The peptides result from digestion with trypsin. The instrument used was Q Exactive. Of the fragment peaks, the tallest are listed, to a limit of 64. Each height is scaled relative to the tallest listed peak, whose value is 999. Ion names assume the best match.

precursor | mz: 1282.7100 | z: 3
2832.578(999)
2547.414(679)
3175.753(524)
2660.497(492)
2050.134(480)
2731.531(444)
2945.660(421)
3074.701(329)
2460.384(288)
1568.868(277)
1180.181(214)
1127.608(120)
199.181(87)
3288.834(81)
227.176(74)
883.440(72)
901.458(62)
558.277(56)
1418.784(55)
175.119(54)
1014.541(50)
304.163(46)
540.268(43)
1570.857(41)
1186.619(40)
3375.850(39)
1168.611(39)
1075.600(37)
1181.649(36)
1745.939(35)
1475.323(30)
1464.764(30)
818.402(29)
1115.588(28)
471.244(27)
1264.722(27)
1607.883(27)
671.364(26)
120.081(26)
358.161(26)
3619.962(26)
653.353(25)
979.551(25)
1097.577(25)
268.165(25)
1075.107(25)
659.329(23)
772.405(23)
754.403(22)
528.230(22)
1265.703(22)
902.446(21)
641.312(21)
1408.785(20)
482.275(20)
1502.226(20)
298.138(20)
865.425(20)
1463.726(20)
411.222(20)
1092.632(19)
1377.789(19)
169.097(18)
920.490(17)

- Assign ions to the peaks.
  175.119 y1 +R | 304.163 y2 +E | 818.402 y7 | 1127.608 y10 +PLV | 1568.868 y15 | 920.490 y17^2+ +RN[Deamidated] | 2050.134 y19 +PI | 1075.107 y20^2+ +V | 1180.181 y22^2+ +PI | 2460.384 y23 +T | 2547.414 y24 +S | 2660.497 y25 +L | 2731.531 y26 +A | 2832.578 y27 +T | 2945.660 y28 +I | 3074.701 y29 +E | 3175.753 y30 +T | 3288.834 y31 +L | 3375.850 y32 +S | 1745.939 y33^2+ +D | 3619.962 y34 +E | 227.176 b2 +LL | 471.244 b4 +ED | 558.277 b5 +S | 671.364 b6 +L | 772.405 b7 +T | 901.458 b8 +E | 1014.541 b9 +I | 1115.588 b10 +T | 1186.619 b11 +A | 1408.785 b27^2+ | 1265.703 y24-17^2+ | 540.268 b5-18 | 653.353 b6-18 | 754.403 b7-18 | 883.440 b8-18 | 1097.577 b10-18 | 1168.611 b11-18 | 199.181 a2 | 358.161 internal-LED | 482.275 internal-PIRN[Deamidated] | 1075.600 y20^2+ isotope

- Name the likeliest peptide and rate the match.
  LLEDSLTEITALSTPIVPIRN[Deamidated]GISALPLVGNLTEER (90%)

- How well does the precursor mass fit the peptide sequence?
  The expected m/z is 1282.7085, making the error +1.1 ppm.

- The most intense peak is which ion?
  m/z 2832.578 corresponds to y27, i.e. the last 27 residues (TALSTPIVPIRNGISALPLVGNLTEER), charge 1+.

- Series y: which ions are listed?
  y1, y2, y7, y10, y15, y17, y19, y20, y22, y23, y24, y25, y26, y27, y28, y29, y30, y31, y32, y33 and y34.